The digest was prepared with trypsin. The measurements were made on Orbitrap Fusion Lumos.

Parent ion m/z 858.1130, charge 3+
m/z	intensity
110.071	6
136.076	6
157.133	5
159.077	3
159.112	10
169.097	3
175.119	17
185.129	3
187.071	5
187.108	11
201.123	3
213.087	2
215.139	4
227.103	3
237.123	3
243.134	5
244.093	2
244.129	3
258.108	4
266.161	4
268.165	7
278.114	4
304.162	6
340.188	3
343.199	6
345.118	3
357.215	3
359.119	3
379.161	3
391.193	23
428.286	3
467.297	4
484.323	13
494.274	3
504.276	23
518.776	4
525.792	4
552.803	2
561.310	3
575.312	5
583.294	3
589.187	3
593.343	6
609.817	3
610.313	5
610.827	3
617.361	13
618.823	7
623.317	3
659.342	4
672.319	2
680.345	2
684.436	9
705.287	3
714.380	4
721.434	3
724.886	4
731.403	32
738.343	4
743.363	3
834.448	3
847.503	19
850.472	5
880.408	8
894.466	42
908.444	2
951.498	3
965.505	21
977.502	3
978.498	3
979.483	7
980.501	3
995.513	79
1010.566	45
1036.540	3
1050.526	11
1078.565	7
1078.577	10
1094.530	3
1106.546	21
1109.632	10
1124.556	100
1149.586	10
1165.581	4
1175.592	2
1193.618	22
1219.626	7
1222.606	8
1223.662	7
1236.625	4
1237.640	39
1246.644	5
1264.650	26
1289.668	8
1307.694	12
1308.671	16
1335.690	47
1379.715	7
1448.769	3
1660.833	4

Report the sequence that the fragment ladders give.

Given a precursor m/z of 858.1130 and a charge of 3+, the neutral mass equals 2571.317 Da.

y series | from C-terminus | start H2O + H+ (19.018):
y1 175.119: +156.101 = R
y2 304.162: +129.043 = E
y3 391.193: +87.031 = S
y4 504.276: +113.083 = L/I
y5 617.361: +113.085 = L/I
y6 731.403: +114.042 = N
y7 894.466: +163.063 = Y
y8 995.513: +101.047 = T
y9 1124.556: +129.043 = E
y10 1237.640: +113.084 = L/I
y11 1308.671: +71.031 = A
y12 1379.715: +71.044 = A
Whole peptide (MH+) minus the last y ion: 1192.61 = an unresolved gap

b-ion series, N-terminus onward, starting at 1.007 (a proton):
b2 187.108: +186.101 = a mass that would fit S + V
b? 343.199: +156.091 = a mass that would fit R, or G + V
b? 593.343: +250.144 = a mass that would fit H + L/I
b? 721.434: +128.091 = K
b? 850.472: +129.038 = E
b? 965.505: +115.033 = D
b? 1078.577: +113.072 = L/I
b? 1193.618: +115.041 = D
b? 1264.650: +71.032 = A
b? 1335.690: +71.040 = A
b? 1448.769: +113.079 = L/I

The steps fix (186.101 Da)(156.091 Da)(250.144 Da)KEDLDAALETYNLLSER, where a mass stands for residues that they leave open. L = Leu or Ile.

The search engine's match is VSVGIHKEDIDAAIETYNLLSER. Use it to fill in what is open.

VS weighs 186.100, for the gap of 186.101.
VG weighs 156.090, for the gap of 156.091.
IH weighs 250.143, for the gap of 250.144.
Calculated mass 2571.318 Da; observed 2571.317 Da.

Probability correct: 99%
Peak assignments:
imm H	110.071
imm Y	136.076
int(AI-CO)	157.133
int(DA-CO)	159.077
a2	159.112
b2-H2O	169.097
y1	175.119
int(AI)	185.129
int(DA)	187.071
b2	187.108
int(LS)	201.123
int(IE-CO)	215.139
int(IE)	243.134
y4-NH3²⁺	244.129
int(DAA)	258.108
int(HK)	266.161
b3-H2O	268.165
int(YN)	278.114
y2	304.162
b4	343.199
int(SVGI)	357.215
int(TYN)	379.161
y3	391.193
y4	504.276
b6	593.343
y10-H2O²⁺	610.313
y5	617.361
b13-H2O²⁺	659.342
y6-NH3	714.380
b7	721.434
b14²⁺	724.886
y6	731.403
b8	850.472
y7	894.466
b9	965.505
y8-H2O	977.502
b18²⁺	978.498
y8	995.513
b10	1078.577
y9-H2O	1106.546
y9	1124.556
b11-H2O	1175.592
b11	1193.618
y10-H2O	1219.626
y10	1237.640
b12-H2O	1246.644
b12	1264.650
a13	1307.694
y11	1308.671
b13	1335.690
y12	1379.715
b14	1448.769
b16-H2O	1660.833